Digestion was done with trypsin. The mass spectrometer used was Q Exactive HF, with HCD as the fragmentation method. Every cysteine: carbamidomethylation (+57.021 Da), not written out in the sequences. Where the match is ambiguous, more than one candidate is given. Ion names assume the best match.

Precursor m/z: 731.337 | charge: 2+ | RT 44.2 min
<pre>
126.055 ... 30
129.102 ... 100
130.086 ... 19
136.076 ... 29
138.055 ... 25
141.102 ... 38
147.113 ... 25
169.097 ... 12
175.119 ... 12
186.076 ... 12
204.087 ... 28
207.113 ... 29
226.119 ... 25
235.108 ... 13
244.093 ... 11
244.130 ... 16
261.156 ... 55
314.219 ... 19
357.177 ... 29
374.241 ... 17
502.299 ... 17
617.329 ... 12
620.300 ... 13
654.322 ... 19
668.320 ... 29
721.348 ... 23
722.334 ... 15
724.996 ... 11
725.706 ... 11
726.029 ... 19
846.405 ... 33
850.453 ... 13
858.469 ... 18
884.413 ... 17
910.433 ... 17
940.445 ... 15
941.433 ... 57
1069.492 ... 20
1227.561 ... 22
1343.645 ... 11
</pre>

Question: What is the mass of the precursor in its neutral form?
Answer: A neutral mass of 1460.659 Da follows from (m/z − 1.00728) × 2.

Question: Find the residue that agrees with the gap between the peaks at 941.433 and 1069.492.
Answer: For a gap of 128.059, the match is glutamine (Q), with residue mass 128.059.

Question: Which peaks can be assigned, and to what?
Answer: [(175.12, "y1 +R"), (620.30, "y5"), (721.35, "y6 +T"), (884.41, "y7 +Y"), (941.43, "y8 +G"), (1069.49, "y9 +Q"), (1227.56, "y11 +GT"), (235.11, "b2 +AY"), (207.11, "a2"), (722.33, "p-18(2+)"), (136.08, "Imm-Y")]

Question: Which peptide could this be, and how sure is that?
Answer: AYGTQGYTTEQSR 99%

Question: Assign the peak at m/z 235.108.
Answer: The peak at m/z 235.108 is the ion b2, which here means the first 2 residues (AY), charge 1+.

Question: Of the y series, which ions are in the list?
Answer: y1, y5, y6, y7, y8, y9 and y11.

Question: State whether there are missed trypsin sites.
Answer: It has none.